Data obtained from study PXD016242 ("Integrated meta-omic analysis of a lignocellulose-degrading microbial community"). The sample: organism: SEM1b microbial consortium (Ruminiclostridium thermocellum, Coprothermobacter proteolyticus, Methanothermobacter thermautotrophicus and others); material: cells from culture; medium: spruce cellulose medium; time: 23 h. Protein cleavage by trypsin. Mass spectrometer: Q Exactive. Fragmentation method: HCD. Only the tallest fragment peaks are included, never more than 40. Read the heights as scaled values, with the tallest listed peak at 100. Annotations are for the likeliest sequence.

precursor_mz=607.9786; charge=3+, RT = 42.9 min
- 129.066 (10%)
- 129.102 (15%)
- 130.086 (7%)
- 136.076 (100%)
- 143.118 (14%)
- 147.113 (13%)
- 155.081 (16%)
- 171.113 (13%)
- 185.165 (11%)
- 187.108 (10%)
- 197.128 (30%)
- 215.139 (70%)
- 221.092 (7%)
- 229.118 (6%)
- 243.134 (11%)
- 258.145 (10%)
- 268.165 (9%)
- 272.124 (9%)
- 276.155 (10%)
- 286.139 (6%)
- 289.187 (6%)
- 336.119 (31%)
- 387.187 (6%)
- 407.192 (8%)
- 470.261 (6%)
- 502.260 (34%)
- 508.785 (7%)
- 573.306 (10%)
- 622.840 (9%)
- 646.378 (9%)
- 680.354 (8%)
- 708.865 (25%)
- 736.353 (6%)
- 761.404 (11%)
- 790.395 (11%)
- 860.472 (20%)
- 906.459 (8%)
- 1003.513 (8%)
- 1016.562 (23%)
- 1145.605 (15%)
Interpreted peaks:
y1-H2O	129.102
y1-NH3	130.086
imm. Y	136.076
y1	147.113
a2	215.139
internal YG	221.092
internal VE	229.118
b2	243.134
y2-H2O	258.145
internal GDV	272.124
y2	276.155
internal VEG	286.139
internal YGD	336.119
y3-H2O	387.187
y9^2+	508.785
y10^2+	573.306
y11^2+	622.840
y5	646.378
y12^2+	680.354
y13^2+	708.865
y6	761.404
y14^2+	790.395
y7	860.472
y9	1016.562
y10	1145.605
Leading candidate: EIYGDVEGVVDKIEEK, confident
Formula: C80H128N18O30 | Cleavages seen: 11 of 15 | Species: Acetivibrio thermocellus | Neutral mass: 1820.914 Da | Residues whose order the peaks leave open: E1-I2, G8-V9, K12-E14